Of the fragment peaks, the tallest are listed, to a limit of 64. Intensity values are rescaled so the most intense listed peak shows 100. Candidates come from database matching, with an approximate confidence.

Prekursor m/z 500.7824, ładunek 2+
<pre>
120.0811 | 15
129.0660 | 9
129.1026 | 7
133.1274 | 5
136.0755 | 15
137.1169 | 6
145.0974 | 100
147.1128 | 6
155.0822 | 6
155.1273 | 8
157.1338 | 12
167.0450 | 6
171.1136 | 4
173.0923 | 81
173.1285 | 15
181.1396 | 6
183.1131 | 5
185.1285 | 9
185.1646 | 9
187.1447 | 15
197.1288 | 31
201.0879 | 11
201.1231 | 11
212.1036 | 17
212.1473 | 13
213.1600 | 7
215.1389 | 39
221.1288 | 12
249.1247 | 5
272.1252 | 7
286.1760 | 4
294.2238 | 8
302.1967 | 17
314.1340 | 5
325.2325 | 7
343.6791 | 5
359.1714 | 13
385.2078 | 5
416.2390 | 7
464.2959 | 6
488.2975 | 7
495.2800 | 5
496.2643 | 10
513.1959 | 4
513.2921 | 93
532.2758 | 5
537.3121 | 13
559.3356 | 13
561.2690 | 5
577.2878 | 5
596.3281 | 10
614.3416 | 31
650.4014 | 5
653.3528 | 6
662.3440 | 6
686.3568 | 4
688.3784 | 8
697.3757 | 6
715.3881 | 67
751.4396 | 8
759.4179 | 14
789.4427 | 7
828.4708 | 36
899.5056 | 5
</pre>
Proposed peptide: TAITTPNFK(+8)
Probability: 99%
Elemental formula: C39[13C]6H73N9[15N]2O14
Calculated monoisotopic mass: 999.5480 Da
Error: +2.2 ppm
Explained intensity: 69%
Order not fixed by the main ion series: none
Annotated peaks:
155.1273  y1
302.1967  y2
416.2390  y3
513.2921  y4
614.3416  y5
715.3881  y6
828.4708  y7
899.5056  y8
173.0923  b2
286.1760  b3
137.1169  y1-H2O
495.2800  y4-H2O
496.2643  y4-NH3
596.3281  y5-H2O
697.3757  y6-H2O
155.0822  b2-H2O
145.0974  a2
157.1338  internal AI-CO
185.1285  internal AI
187.1447  internal IT-CO
197.1288  internal IT-H2O
212.1036  internal PN
215.1389  internal IT
359.1714  internal PNF
120.0811  imm(F)

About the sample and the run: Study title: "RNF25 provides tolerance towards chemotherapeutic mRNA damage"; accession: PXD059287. Source organism: Homo sapiens. Enzymatic digestion was performed using trypsin. Recorded with HCD fragmentation (instrument: Q Exactive Plus).